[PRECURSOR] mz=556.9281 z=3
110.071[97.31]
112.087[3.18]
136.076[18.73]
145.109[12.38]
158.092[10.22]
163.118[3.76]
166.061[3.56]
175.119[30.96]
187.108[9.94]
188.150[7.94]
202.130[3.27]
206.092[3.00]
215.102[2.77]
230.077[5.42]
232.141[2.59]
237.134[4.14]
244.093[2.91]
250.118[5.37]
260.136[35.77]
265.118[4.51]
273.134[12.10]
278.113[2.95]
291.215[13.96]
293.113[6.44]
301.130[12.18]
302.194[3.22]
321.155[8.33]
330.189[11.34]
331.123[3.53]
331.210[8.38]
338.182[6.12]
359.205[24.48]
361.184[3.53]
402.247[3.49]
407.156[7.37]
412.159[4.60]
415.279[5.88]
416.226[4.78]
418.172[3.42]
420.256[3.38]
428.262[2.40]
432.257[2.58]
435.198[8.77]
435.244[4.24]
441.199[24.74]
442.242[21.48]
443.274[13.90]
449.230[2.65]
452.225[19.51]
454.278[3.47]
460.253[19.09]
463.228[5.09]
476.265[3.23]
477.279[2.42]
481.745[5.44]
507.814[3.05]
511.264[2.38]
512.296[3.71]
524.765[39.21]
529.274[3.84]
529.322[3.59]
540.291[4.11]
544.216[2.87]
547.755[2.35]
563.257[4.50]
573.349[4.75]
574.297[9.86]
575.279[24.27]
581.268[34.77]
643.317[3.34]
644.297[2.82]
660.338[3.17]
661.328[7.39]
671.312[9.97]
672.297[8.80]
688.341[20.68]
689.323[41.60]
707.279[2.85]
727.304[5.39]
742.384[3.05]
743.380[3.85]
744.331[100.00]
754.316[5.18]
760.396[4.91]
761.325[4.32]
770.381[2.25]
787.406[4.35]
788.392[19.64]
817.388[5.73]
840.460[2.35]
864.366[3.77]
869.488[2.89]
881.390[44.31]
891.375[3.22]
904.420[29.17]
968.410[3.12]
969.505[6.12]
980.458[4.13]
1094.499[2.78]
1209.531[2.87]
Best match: [+144.1021]-DVTN[+0.9840]NVHYENYR, strong
PTMs: an iTRAQ 4-plex tag on the N-terminus and deamidation on N4
Formula: C69[13C]3H105N20[15N]O25
Monoisotopic mass: 1667.7661 Da
Precursor error: -2.2 ppm
Matched intensity: 71%
Backbone bonds with an ion: 11 of 11
Protein: Septin-7 (Septin7, O55131)
Protein positions: 298-309
Precursor neutral mass: 1667.762 Da
Peak identities: [(110.071, "immonium H"), (112.087, "immonium R-17"), (136.076, "immonium Y"), (145.109, "intact tag"), (158.092, "y1-17"), (175.119, "y1"), (230.077, "int. N[+0.9840]N"), (232.141, "a1"), (237.134, "int. VH"), (244.093, "int. EN"), (250.118, "int. NY-28"), (260.136, "b1"), (265.118, "int. YE-28"), (273.134, "int. HY-28"), (278.113, "int. NY"), (293.113, "int. YE"), (301.130, "int. HY"), (321.155, "y2-17"), (331.123, "int. TN[+0.9840]N"), (331.210, "a2"), (338.182, "y2"), (359.205, "b2"), (407.156, "int. YEN"), (432.257, "a3"), (435.198, "y3-17"), (441.199, "y6^2"), (442.242, "b3-18"), (452.225, "y3"), (460.253, "b3"), (463.228, "b7^2"), (544.216, "int. HYEN"), (547.755, "y8^2"), (563.257, "y4-18"), (575.279, "b4"), (581.268, "y4"), (661.328, "a5"), (671.312, "b5-18"), (672.297, "b5-17"), (689.323, "b5"), (727.304, "y5-17"), (744.331, "y5"), (760.396, "a6"), (770.381, "b6-18"), (788.392, "b6"), (864.366, "y6-17"), (881.390, "y6"), (980.458, "y7"), (1094.499, "y8"), (1209.531, "y9")]

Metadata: In terms of species, the sample is from Mus musculus. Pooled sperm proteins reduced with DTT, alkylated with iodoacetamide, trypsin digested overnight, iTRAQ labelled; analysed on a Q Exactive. Digested with trypsin. Instrument = Q Exactive.